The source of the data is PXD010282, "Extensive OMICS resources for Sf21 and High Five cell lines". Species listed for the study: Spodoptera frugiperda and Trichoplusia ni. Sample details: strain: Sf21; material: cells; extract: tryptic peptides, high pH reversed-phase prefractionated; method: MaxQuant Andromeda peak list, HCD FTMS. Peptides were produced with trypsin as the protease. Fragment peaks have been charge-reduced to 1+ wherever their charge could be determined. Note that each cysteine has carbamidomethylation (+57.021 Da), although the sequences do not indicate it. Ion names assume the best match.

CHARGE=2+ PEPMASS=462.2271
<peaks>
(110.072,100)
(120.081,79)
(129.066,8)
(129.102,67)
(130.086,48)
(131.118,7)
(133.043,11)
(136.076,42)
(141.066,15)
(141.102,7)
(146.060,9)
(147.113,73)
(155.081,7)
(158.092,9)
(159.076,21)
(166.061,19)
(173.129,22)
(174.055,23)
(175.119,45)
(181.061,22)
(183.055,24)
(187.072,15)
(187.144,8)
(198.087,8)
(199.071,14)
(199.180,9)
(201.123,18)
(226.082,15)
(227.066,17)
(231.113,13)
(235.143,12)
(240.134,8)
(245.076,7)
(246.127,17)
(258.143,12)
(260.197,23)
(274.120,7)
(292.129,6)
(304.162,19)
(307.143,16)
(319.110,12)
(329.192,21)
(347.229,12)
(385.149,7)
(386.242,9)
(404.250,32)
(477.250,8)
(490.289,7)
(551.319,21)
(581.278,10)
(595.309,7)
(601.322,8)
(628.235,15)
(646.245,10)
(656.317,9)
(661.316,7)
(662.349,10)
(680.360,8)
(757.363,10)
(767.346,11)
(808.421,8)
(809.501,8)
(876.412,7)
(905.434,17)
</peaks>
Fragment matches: 147.113 (y1 +K) | 260.197 (y2 +L) | 347.229 (y3 +S) | 404.250 (y4 +G) | 551.319 (y5 +F) | 680.360 (y6 +E) | 129.102 (y1-H2O) | 130.086 (y1-NH3) | 386.242 (y4-H2O) | 662.349 (y6-H2O) | 226.082 (b2-H2O) | 227.066 (b2-NH3) | 646.245 (b6-H2O) | 240.134 (int(GSL-H2O)) | 258.143 (int(GSL)) | 274.120 (int(FGS-H2O)) | 292.129 (int(FGS)) | 120.081 (Imm-F)
Shortlist: {"QDEFGSLK": "very high"}
Formula: C40H62N10O15
Intensity explained: 39%
Taxon: Spodoptera frugiperda
Precursor neutral mass: 922.440 Da